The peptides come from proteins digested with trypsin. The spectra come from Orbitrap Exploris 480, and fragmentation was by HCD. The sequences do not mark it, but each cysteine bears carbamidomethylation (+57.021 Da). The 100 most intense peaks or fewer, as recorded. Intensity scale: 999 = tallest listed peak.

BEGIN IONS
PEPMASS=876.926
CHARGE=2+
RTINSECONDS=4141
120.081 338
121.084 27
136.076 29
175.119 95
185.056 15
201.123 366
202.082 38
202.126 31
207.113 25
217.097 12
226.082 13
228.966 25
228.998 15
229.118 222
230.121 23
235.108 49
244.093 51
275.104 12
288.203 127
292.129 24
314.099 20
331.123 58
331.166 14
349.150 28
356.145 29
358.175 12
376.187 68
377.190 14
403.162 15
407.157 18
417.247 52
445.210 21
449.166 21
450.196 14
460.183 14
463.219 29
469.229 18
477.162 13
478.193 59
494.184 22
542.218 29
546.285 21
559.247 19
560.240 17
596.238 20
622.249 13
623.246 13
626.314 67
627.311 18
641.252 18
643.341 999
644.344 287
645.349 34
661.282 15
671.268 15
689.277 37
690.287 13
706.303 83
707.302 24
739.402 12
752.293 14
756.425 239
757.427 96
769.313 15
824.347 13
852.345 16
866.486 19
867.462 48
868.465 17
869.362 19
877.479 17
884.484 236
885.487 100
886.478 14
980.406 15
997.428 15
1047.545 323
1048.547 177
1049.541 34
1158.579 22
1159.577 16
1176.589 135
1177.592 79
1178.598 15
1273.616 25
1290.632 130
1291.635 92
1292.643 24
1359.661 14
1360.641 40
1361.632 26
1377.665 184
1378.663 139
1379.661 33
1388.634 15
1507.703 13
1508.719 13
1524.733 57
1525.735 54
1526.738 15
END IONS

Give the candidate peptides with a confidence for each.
{"DIFSNEYQIPEELR": "99%"}

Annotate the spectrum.
mz,ion
120.08,immonium F
121.08,immonium F 13C
136.08,immonium Y
175.12,y1
201.12,a2
202.08,internal-SN
202.13,a2 13C
207.11,internal-FS-CO
217.10,internal-FS-H2O
226.08,internal-NE-H2O
229.12,b2
230.12,b2 13C
235.11,internal-FS
244.09,internal-NE
288.20,y2
292.13,internal-YQ
331.12,internal-SNE
349.15,internal-FSN
356.15,internal-PEE
358.18,b3-H2O
376.19,b3
377.19,b3 13C
407.16,internal-NEY
417.25,y3
445.21,b4-H2O
463.22,b4
469.23,internal-IPEE
478.19,internal-FSNE
494.18,internal-SNEY
546.29,y4
559.25,b5-H2O
560.24,b5-NH3
626.31,y5-NH3
643.34,y5
644.34,y5 13C
645.35,y5 13C2
689.28,b6-NH3
690.29,b6-NH3 13C
706.30,b6
707.30,b6 13C
739.40,y6-NH3
756.43,y6
757.43,y6 13C
852.35,b7-NH3
867.46,y7-NH3
868.47,y7-NH3 13C
869.36,b7
884.48,y7
885.49,y7 13C
980.41,b8-NH3
997.43,b8
1047.55,y8
1048.55,y8 13C
1158.58,y9-H2O
1159.58,y9-H2O 13C
1176.59,y9
1177.59,y9 13C
1178.60,y9 13C2
1273.62,y10-NH3
1290.63,y10
1291.64,y10 13C
1292.64,y10 13C2
1359.66,y11-H2O
1360.64,y11-NH3
1377.67,y11
1378.66,y11 13C
1379.66,y11 13C2
1507.70,y12-NH3
1524.73,y12
1525.74,y12 13C
1526.74,y12 13C2

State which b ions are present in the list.
b2, b3, b4, b6, b7 and b8.

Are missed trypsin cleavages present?
The peptide contains none.

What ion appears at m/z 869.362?
It is b7 at m/z 869.362: the first 7 residues (DIFSNEY), charge 1+.